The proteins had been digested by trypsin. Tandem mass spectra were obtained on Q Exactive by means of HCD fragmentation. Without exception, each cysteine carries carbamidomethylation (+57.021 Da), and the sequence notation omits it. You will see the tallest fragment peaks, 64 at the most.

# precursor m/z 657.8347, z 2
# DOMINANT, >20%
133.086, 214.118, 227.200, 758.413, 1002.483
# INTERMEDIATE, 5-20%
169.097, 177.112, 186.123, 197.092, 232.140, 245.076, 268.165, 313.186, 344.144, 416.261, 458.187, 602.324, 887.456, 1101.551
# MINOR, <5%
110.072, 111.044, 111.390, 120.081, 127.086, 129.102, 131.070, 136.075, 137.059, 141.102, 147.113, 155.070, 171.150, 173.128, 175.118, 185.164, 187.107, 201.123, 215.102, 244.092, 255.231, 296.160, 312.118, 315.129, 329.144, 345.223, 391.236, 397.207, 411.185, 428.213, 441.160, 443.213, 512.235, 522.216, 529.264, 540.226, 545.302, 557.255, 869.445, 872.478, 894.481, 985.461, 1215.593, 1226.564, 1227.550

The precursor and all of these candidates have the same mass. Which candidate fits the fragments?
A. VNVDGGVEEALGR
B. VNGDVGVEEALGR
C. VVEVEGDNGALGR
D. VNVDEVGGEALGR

Pick D, VNVDEVGGEALGR. Matched b and y ion counts: 12 for A, 8 for B, 5 for C and 15 for D.

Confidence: 0.99
Matched peaks: 175.118 (y_1); 186.123 (a_2); 187.107 (internal-VD-CO); 197.092 (b_2-NH3); 214.118 (b_2); 215.102 (internal-VD); 232.140 (y_2); 244.092 (internal-GGE); 245.076 (internal-DE); 296.160 (b_3-NH3); 313.186 (b_3); 315.129 (internal-GGEA); 329.144 (internal-NVD); 344.144 (internal-VDE); 345.223 (y_3); 411.185 (b_4-NH3); 416.261 (y_4); 428.213 (b_4); 443.213 (internal-VDEV); 458.187 (internal-NVDE); 529.264 (a_5); 540.226 (b_5-NH3); 545.302 (y_5); 557.255 (b_5); 602.324 (y_6); 758.413 (y_8); 869.445 (y_9-H2O); 887.456 (y_9); 985.461 (y_10-NH3); 1002.483 (y_10); 1101.551 (y_11); 1215.593 (y_12)